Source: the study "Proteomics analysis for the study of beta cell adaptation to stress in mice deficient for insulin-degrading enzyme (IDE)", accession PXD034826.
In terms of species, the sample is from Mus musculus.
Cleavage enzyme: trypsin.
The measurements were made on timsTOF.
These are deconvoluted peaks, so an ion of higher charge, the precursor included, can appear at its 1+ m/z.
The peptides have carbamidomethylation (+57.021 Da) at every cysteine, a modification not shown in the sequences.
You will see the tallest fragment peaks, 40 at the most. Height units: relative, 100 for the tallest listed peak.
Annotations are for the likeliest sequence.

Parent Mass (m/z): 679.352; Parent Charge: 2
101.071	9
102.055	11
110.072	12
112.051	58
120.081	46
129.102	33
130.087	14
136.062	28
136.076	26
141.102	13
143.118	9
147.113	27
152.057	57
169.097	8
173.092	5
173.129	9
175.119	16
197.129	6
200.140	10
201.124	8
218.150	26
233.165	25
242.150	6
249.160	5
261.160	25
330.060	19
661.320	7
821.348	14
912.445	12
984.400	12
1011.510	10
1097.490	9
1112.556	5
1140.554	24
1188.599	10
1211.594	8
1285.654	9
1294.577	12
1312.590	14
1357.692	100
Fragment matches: 147.113 y1 | 218.150 y2 | 912.445 b8 | 1011.510 b9 | 1140.554 b10 | 1211.594 b11 | 129.102 y1-H2O | 130.087 y1-NH3 | 200.140 y2-H2O | 201.124 y2-NH3 | 197.129 a2 | 1112.556 a10 | 1357.692 precursor | 101.071 imm Q | 102.055 imm E
Top candidate: [Gln->pyro-Glu]-QISSLRDEVEAK
Confidence: very likely, 90%
Other contenders: n/a
Modified residues: cyclisation to pyroglutamate on the N-terminus
Formula: C57H96N16O22
Calculated mass: 1356.6885 Da
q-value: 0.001
Protein's organism: Mus musculus
Observed mass: 1356.689 Da